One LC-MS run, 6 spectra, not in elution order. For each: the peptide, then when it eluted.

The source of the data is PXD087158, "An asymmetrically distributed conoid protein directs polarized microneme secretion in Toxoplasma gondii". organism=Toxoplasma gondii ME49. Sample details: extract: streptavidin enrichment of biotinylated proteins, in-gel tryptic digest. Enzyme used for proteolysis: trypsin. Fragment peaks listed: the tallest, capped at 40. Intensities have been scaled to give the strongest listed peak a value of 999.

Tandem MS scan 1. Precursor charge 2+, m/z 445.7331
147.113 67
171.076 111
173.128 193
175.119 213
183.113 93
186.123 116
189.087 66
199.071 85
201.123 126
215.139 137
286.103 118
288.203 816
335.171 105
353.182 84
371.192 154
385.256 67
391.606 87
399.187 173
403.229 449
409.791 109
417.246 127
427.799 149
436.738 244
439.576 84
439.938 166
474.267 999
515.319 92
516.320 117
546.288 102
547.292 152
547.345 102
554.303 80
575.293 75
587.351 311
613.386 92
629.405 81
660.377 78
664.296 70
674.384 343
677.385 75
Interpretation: ESSLADLR
Confidence: confident
Matched peaks:
173.128,int SL-28
175.119,y1
183.113,int SL-18
189.087,a2
199.071,b2-18
201.123,int SL
286.103,b3-18
288.203,y2
399.187,b4-18
403.229,y3
474.267,y4
587.351,y5
674.384,y6
Eluted at 25.4 min

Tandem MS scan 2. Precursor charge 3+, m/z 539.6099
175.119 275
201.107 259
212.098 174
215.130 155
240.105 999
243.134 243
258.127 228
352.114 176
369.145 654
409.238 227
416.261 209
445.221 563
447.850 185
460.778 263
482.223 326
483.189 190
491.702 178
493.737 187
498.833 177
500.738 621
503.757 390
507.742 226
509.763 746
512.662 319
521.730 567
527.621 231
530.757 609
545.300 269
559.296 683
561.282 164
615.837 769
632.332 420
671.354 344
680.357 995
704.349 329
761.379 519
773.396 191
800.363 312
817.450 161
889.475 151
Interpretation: EQELVEKESELQR
Confidence: confident
Matched peaks:
175.119,y1
243.134,int EL
416.261,y3
482.223,b4-18
509.763,y8^2+
545.300,y4
559.296,y9^2+
615.837,y10^2+
632.332,y5
671.354,y11-18^2+
680.357,y11^2+
761.379,y6
889.475,y7
Eluted at 25.8 min

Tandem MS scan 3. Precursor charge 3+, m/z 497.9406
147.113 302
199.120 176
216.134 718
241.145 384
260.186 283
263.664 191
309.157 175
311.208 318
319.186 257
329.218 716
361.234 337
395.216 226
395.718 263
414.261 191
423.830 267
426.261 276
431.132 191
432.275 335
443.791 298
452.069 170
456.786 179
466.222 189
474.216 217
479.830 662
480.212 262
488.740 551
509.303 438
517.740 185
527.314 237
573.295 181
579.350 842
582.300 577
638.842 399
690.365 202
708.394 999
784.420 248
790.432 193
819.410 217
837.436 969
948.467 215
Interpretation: SKIPTQEEFATLK
Confidence: confident
Matched peaks:
147.113,y1
216.134,b2
311.208,b3-18
319.186,b6-18^2+
329.218,b3
432.275,y4
509.303,b5-18
527.314,b5
573.295,y10-18^2+
579.350,y5
582.300,y10^2+
638.842,y11^2+
708.394,y6
784.420,b7
837.436,y7
948.467,y8-17
Eluted at 35.0 min

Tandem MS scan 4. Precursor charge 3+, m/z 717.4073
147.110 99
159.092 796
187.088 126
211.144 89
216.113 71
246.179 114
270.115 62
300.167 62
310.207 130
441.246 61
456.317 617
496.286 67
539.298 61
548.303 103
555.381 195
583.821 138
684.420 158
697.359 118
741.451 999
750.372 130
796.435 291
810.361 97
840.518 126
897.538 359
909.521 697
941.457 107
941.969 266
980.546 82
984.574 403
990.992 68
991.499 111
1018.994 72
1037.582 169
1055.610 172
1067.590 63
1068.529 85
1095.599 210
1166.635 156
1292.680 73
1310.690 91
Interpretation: ELLHGFVLWASGVGEVPLVK
Confidence: confident
Matched peaks:
147.110,y1
159.092,immonium W
211.144,int PL
246.179,y2
456.317,y4
539.298,b9-18^2+
548.303,b9^2+
555.381,y5
583.821,b10^2+
697.359,b6
741.451,y7
796.435,b7
840.518,y8
897.538,y9
909.521,b8
984.574,y10
1055.610,y11
1095.599,b9
1166.635,b10
1292.680,b12-18
1310.690,b12
Eluted at 86.8 min

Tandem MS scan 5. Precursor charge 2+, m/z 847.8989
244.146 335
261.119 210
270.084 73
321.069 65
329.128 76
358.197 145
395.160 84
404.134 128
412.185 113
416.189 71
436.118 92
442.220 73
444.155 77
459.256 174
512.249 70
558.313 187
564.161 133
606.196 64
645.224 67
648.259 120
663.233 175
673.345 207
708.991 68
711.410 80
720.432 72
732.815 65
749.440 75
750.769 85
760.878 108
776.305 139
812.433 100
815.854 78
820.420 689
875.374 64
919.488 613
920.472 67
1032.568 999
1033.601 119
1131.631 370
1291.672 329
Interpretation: GADC(+57.02)C(+57.02)VLVFDVTNPK
Confidence: confident
Matched peaks:
321.069,int C(+57.02)C(+57.02)
459.256,y4
564.161,b5
673.345,y6
776.305,b7
820.420,y7
875.374,b8
919.488,y8
1032.568,y9
1131.631,y10
1291.672,y11
Eluted at 59.5 min

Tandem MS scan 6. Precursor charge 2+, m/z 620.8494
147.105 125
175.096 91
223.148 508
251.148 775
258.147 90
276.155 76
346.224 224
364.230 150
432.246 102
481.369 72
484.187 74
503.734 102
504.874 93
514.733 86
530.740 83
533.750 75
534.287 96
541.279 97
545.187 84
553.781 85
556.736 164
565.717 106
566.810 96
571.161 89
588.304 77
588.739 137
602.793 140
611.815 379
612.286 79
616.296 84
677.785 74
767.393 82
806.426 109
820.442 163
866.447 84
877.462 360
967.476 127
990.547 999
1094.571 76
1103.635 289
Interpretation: HLLASSLSGVEK
Confidence: confident
Matched peaks:
251.148,b2
258.147,y2-18
276.155,y2
346.224,b3-18
364.230,b3
432.246,y4
806.426,y8
877.462,y9
990.547,y10
1094.571,b11
1103.635,y11
Eluted at 29.2 min